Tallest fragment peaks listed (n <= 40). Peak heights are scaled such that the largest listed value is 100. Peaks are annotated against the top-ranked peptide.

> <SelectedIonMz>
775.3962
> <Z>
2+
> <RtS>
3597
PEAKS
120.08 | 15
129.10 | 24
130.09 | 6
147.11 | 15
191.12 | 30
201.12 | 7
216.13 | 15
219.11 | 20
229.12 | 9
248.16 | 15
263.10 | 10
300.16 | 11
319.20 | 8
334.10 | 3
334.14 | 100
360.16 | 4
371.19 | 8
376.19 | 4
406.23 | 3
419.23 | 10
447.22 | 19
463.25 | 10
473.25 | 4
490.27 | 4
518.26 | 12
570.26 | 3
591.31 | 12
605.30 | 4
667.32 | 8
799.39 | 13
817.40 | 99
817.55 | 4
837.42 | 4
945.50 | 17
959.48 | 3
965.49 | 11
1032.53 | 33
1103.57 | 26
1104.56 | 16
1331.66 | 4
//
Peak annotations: 147.11 y1 +K, 248.16 y2 +T, 319.20 y3 +A, 406.23 y4 +S, 463.25 y5 +G, 591.31 y7 +GA, 817.40 y9 +PE, 945.50 y10 +K, 1032.53 y11 +S, 1103.57 y12 +A, 219.11 b2 +AF, 334.14 b3 +D, 447.22 b4 +L, 518.26 b5 +A, 605.30 b6 +S, 959.48 b9 +KPE, 129.10 y1-H2O, 130.09 y1-NH3, 799.39 y9-H2O, 191.12 a2, 419.23 a4, 490.27 a5, 201.12 internal DL-CO, 216.13 internal SK, 229.12 internal DL, 263.10 internal FD, 300.16 internal DLA, 120.08 immonium F
ID: AFDLASKPEGAGSATK
Certainty: almost certain
Also possible: none
Modified residues: none
Molecular formula: C67H108N18O24
Bonds covered: 12 of 15
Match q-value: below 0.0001
Measured neutral mass: 1548.778 Da

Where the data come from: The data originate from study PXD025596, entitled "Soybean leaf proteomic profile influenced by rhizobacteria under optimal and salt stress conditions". The biological source of the sample is Glycine max. Experimental condition: material: leaf; setting: growth chamber, vermiculite; time: 28 days after planting. The enzyme used for digestion was trypsin. Instrument: Q Exactive HF.